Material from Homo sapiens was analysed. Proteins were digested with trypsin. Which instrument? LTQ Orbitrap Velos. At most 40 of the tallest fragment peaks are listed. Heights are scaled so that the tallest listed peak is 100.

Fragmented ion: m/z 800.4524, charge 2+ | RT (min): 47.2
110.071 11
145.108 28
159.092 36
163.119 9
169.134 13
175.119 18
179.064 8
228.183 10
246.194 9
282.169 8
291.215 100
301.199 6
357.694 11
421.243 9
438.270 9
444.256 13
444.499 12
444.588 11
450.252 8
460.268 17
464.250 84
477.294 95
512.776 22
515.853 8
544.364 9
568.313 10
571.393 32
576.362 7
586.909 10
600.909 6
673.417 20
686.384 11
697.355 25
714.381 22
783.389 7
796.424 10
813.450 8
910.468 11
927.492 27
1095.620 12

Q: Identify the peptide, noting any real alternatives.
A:
  [iTRAQ4plex]-HRFEVNPVWK[iTRAQ4plex]	secure, 99%

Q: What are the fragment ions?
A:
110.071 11 imm. H
145.108 28 cleaved tag
159.092 36 imm. W
163.119 9 unassigned
169.134 13 unassigned
175.119 18 unassigned
179.064 8 unassigned
228.183 10 unassigned
246.194 9 unassigned
282.169 8 b1+
291.215 100 y1+
301.199 6 unassigned
357.694 11 unassigned
421.243 9 b2-NH3+
438.270 9 b2+
444.256 13 unassigned
444.499 12 unassigned
444.588 11 unassigned
450.252 8 unassigned
460.268 17 y2-NH3+
464.250 84 b6++
477.294 95 y2+
512.776 22 b7++
515.853 8 unassigned
544.364 9 unassigned
568.313 10 b3-NH3+
571.393 32 unassigned
576.362 7 y3+
586.909 10 unassigned
600.909 6 unassigned
673.417 20 y4+
686.384 11 a4+
697.355 25 b4-NH3+
714.381 22 b4+
783.389 7 unassigned
796.424 10 b5-NH3+
813.450 8 b5+
910.468 11 b6-NH3+
927.492 27 b6+
1095.620 12 unassigned